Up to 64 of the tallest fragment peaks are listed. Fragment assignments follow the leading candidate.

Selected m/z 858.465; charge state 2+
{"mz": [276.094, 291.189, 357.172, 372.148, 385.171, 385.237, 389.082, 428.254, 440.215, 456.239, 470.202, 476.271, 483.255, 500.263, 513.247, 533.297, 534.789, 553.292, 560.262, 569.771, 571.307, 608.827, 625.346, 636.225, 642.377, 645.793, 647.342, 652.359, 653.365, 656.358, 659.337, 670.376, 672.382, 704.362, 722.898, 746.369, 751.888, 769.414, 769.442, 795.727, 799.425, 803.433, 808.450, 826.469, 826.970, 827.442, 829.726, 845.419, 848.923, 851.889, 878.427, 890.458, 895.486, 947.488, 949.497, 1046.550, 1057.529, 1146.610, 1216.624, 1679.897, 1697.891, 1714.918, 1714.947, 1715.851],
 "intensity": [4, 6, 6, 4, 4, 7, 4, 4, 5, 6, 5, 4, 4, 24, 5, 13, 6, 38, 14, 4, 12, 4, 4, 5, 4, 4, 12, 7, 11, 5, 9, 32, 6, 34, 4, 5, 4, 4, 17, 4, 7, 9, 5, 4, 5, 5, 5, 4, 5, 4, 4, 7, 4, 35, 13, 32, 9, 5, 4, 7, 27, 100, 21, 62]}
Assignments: b6-H2O = 553.292, y10 = 947.488, y7 = 704.362, y11 = 1046.550, b7 = 670.376, b5 = 500.263, b8 = 769.442, y5 = 533.297, y6 = 647.342, b6 = 571.307, y8 = 803.433, y9 = 890.458, b4 = 385.237, b7-H2O = 652.359, y17-NH3²⁺ = 799.425, GLDA internal = 357.172, b9-H2O = 808.450, y13²⁺ = 608.827, a7 = 642.377, b9 = 826.469, y15²⁺ = 722.898, b10-H2O = 895.486, y4 = 476.271
Leading candidate: TIGLDAVVGSVGNGSTLR
Reliability: 0.99
Intensity explained: 44%
Bond coverage: 12 of 17

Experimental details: Protease for the digest: trypsin.